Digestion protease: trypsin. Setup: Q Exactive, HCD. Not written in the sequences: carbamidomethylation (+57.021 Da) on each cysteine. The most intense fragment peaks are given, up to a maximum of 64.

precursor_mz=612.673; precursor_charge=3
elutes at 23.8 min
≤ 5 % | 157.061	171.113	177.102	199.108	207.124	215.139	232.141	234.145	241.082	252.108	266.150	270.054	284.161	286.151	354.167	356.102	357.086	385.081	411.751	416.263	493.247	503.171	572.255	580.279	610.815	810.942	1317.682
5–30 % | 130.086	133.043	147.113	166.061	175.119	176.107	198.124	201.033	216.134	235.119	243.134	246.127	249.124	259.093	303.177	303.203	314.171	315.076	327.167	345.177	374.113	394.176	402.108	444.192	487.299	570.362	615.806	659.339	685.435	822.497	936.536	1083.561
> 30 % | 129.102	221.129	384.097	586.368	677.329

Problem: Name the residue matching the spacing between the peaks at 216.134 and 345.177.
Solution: The difference is 129.043, which corresponds to glutamate (E), residue mass 129.043.

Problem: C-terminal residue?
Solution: Residue: arginine (R).

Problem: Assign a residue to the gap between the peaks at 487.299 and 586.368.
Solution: Measured gap 99.069 versus residue mass 99.068: a match to valine (V).

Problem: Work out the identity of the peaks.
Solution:
175.119	y1+
198.124	b2-H2O+
199.108	b2-NH3+
216.134	b2+
232.141	y2+
286.151	y3-NH3+
303.177	y3+
314.171	int. LEA
327.167	b3-H2O+
345.177	b3+
411.751	y8++
416.263	y4+
487.299	y5+
586.368	y6+
685.435	y7+
810.942	y15++
822.497	y8+
936.536	y9+

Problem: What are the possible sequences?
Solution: SKEELEALNHVVAIAGR
Match probability: 99%
Other candidates: none close
Probable co-eluting peptide: TFCIPHGGGGPGMGPIGVK (3+, m/z 613.64): y1+ 147.113, b2+ 249.124, y3+ 303.203, y6+ 570.362, y13+ 1083.561, y15+ 1317.682